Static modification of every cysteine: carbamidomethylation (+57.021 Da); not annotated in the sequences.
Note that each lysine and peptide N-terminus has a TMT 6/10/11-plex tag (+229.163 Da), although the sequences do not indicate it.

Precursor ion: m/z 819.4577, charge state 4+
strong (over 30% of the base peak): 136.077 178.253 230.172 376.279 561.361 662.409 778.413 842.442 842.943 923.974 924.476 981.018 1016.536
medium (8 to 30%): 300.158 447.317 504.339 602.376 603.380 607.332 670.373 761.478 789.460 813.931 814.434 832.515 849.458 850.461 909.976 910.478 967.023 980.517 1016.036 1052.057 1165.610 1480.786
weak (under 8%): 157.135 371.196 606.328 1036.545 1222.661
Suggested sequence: YYKPEEATDAGYLAAIDLAVTGGAK
Match probability: 0.99
Modified residues: only the fixed ones | Molecular formula: C141[13C]12H239N30[15N]3O45 | Calculated monoisotopic mass: 3273.7741 Da | Error: +8.4 ppm | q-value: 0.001 | Precursor neutral mass: 3273.802 Da
Peak identities: 136.077 -> immonium Y, 230.172 -> tag ion, 300.158 -> AID internal, 371.196 -> AAID internal, 376.279 -> y1, 447.317 -> y2, 504.339 -> y3, 561.361 -> y4, 662.409 -> y5, 670.373 -> b7^2, 761.478 -> y6, 778.413 -> b9^2, 813.931 -> b10^2, 814.434 -> b10^2 iso1, 832.515 -> y7, 842.442 -> b11^2, 842.943 -> b11^2 iso1, 923.974 -> b12^2, 924.476 -> b12^2 iso1, 980.517 -> b13^2, 981.018 -> b13^2 iso1, 1016.036 -> b14^2, 1165.610 -> b17^2

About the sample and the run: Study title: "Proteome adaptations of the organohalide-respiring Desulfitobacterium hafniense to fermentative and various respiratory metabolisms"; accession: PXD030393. Material from Desulfitobacterium hafniense DCB-2 was analysed. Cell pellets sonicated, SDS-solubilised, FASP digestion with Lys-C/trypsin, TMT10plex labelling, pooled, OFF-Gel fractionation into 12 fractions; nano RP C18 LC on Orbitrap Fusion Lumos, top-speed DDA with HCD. Conditions of this sample: strain: DCB-2; material: cells; extract: OFF-Gel peptide fraction; fraction: 02. The peptides result from digestion with trypsin. Peptides were fragmented with HCD and the spectra were recorded on Orbitrap Fusion Lumos.